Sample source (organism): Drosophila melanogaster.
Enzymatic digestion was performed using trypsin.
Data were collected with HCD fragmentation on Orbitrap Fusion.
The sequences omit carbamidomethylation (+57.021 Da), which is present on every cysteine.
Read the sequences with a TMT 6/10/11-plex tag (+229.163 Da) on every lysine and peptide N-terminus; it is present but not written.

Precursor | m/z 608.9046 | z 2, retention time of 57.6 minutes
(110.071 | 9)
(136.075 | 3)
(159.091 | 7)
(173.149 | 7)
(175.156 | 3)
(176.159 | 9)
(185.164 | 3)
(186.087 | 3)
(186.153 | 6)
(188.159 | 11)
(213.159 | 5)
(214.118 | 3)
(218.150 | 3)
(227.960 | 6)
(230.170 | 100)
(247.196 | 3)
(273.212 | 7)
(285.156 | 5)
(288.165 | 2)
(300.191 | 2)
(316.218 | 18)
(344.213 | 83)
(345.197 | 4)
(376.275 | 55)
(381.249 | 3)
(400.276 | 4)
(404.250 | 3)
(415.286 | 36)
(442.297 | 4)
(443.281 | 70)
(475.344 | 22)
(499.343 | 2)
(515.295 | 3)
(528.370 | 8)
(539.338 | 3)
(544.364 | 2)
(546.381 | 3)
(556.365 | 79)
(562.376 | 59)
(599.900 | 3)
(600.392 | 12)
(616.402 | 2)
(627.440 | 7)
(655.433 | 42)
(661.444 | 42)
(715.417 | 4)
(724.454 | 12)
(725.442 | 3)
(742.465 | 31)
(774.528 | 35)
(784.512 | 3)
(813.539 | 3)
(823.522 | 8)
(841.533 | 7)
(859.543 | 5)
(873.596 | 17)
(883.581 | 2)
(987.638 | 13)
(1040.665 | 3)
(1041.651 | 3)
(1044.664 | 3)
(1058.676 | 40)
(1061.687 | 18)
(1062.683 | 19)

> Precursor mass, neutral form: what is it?
First m/z − 1.00728, then × 2: 1215.795 Da.

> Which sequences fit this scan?
NVLVSVK
Assignment confidence: 0.99

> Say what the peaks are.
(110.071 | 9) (none)
(136.075 | 3) (none)
(159.091 | 7) (none)
(173.149 | 7) (none)
(175.156 | 3) (none)
(176.159 | 9) (none)
(185.164 | 3) (int(VL-28))
(186.087 | 3) (none)
(186.153 | 6) (none)
(188.159 | 11) (none)
(213.159 | 5) (int(VL))
(214.118 | 3) (none)
(218.150 | 3) (none)
(227.960 | 6) (none)
(230.170 | 100) (cleaved tag)
(247.196 | 3) (none)
(273.212 | 7) (none)
(285.156 | 5) (none)
(288.165 | 2) (none)
(300.191 | 2) (int(LVS))
(316.218 | 18) (a1)
(344.213 | 83) (b1)
(345.197 | 4) (none)
(376.275 | 55) (y1)
(381.249 | 3) (none)
(400.276 | 4) (none)
(404.250 | 3) (none)
(415.286 | 36) (a2)
(442.297 | 4) (none)
(443.281 | 70) (b2)
(475.344 | 22) (y2)
(499.343 | 2) (none)
(515.295 | 3) (none)
(528.370 | 8) (a3)
(539.338 | 3) (b3-17)
(544.364 | 2) (y3-18)
(546.381 | 3) (none)
(556.365 | 79) (b3)
(562.376 | 59) (y3)
(599.900 | 3) (p-18^2)
(600.392 | 12) (p-17^2)
(616.402 | 2) (none)
(627.440 | 7) (a4)
(655.433 | 42) (b4)
(661.444 | 42) (y4)
(715.417 | 4) (none)
(724.454 | 12) (b5-18)
(725.442 | 3) (b5-17)
(742.465 | 31) (b5)
(774.528 | 35) (y5)
(784.512 | 3) (none)
(813.539 | 3) (a6)
(823.522 | 8) (b6-18)
(841.533 | 7) (b6)
(859.543 | 5) (none)
(873.596 | 17) (y6)
(883.581 | 2) (none)
(987.638 | 13) (none)
(1040.665 | 3) (none)
(1041.651 | 3) (none)
(1044.664 | 3) (none)
(1058.676 | 40) (none)
(1061.687 | 18) (none)
(1062.683 | 19) (none)

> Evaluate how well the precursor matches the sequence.
The m/z should be 608.9051 in theory, so the error is -0.8 ppm.

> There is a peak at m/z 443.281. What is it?
The peak at m/z 443.281 is the ion b2, which here means the first 2 residues (NV), charge 1+.